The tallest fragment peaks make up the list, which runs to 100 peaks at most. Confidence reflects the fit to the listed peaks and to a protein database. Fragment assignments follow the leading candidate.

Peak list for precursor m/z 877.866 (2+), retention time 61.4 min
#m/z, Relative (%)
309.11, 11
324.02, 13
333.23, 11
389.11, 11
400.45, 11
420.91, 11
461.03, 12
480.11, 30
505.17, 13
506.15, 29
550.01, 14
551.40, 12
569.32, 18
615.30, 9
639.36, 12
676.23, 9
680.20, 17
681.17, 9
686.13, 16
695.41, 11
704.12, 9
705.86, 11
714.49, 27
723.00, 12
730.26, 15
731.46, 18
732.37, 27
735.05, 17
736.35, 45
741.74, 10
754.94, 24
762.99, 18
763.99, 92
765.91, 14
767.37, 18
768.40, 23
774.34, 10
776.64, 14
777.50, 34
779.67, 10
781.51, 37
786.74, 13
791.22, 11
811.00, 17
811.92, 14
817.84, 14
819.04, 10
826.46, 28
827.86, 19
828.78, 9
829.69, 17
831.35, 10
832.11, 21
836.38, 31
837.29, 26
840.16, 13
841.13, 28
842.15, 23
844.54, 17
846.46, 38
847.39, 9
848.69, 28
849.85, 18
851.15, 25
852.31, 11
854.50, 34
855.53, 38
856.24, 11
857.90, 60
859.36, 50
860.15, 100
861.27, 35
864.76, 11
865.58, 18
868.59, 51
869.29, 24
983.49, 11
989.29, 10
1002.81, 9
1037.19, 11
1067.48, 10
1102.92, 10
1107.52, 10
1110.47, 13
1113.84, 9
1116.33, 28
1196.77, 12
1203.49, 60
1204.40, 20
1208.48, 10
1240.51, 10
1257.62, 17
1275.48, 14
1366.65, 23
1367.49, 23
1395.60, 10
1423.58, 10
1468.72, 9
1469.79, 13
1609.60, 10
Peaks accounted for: 333.23 y3 | 480.11 y4 | 680.20 y6 | 767.37 y7 | 854.50 y8 | 1116.33 y10 | 1203.49 y11 | 1366.65 y12 | 763.99 y13²⁺ | 389.11 b3 | 639.36 b5 | 1275.48 b11 | 736.35 b6-H2O | 868.59 precursor-H2O²⁺ | 681.17 y6+i | 1204.40 y11+i | 1367.49 y12+i
Sequence: IDC[+57.0215]YSDM[+15.9949]SSSIFGEK (prob. 99%)
Modified residues: carbamidomethylation on C3 and oxidation on M7
Molecular formula: C73H111N17O29S2
Monoisotopic mass: 1753.7175 Da
Matched intensity: 25%
Precursor neutral mass: 1753.717 Da

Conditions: Proteins were digested with trypsin. Fragmentation type: CID. Fragment m/z values are accurate only to about 0.5.